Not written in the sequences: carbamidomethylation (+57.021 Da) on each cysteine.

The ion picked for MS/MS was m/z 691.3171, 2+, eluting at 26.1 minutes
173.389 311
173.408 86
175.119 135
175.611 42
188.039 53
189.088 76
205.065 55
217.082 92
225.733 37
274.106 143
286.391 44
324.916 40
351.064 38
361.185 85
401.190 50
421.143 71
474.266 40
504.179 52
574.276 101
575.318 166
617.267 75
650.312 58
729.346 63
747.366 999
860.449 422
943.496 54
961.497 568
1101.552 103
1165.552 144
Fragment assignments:
ion	m/z
y(1) +R	175.12
y(3) +AD	361.19
y(4) +I	474.27
y(5) +T	575.32
y(7) +GD	747.37
y(8) +L	860.45
y(9) +T	961.50
y(11) +GM[+15.9949]	1165.55
b(2) +SE	217.08
b(3) +G	274.11
b(4) +M[+15.9949]	421.14
y(7)-H2O	729.35
y(9)-H2O	943.50
y(11)-CH4SO	1101.55
y(11)-H2O^2+	574.28
b(5)-H2O	504.18
b(6)-H2O	617.27
a(2)	189.09
int(GM[+15.9949])	205.07
Possible peptides:
1) SEGM[+15.9949]TLGDTIADR	near certain
Molecular formula: C54H92N16O24S | Calculated mass: 1380.6191 Da | Error: +0.4 ppm | Matched intensity: 82% | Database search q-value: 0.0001 | Protein match: RNA polymerase sigma-D factor (sigD, A0A0D8FVY2) | Position in protein: 166-178 | Measured neutral mass: 1380.620 Da | Order taken from the database: S1-E2, G7-D8, A11-D12

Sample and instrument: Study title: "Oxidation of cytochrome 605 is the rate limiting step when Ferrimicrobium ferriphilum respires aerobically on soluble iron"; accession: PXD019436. Sample species: Ferrimicrobium acidiphilum DSM 19497. Enzyme used for proteolysis: trypsin. MS/MS on Orbitrap Fusion, fragmentation by HCD.